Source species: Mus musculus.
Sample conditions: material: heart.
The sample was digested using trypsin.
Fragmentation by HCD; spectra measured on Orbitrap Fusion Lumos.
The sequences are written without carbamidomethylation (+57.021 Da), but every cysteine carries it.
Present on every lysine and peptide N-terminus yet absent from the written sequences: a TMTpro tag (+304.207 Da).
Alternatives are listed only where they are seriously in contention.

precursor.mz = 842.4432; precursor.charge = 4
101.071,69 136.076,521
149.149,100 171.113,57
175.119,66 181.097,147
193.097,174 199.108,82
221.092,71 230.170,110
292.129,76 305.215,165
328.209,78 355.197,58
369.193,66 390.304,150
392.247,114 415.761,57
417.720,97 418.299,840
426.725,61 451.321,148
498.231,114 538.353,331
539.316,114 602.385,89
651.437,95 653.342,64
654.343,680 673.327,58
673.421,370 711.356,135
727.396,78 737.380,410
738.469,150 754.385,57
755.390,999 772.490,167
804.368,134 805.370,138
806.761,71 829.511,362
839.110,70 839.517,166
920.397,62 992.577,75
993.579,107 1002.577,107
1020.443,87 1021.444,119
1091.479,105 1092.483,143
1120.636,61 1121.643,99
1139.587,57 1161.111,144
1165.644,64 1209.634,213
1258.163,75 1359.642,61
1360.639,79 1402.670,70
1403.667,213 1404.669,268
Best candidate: SFDTPPPPMDEKHNYYTSISK, probability 99%
PTMs: only the fixed ones
Elemental formula: C134[13C]21H235N29[15N]6O45S
Theoretical neutral mass: 3365.7424 Da
Cleavages seen: 14 of 20
Source protein: Phosphoglycerate mutase 2 (Pgam2, O70250)
Residues: 118-138
Organism: Mus musculus
Observed mass: 3365.744 Da
Residues whose order the peaks leave open: P8-N14
Fragment ions: 136.076 [immonium Y]; 171.113 [int. TP-CO]; 181.097 [int. TP-H2O]; 199.108 [int. TP]; 305.215 [whole tag]; 392.247 [b1]; 451.321 [y1]; 538.353 [y2]; 539.316 [b2]; 651.437 [y3]; 654.343 [b3]; 727.396 [a4]; 737.380 [b4-H2O]; 738.469 [y4]; 755.390 [b4]; 806.761 [y15 3+]; 839.110 [y16 3+]; 839.517 [y5]; 1002.577 [y6]; 1161.111 [y14 2+]; 1165.644 [y7]; 1209.634 [y15 2+]; 1258.163 [y16 2+]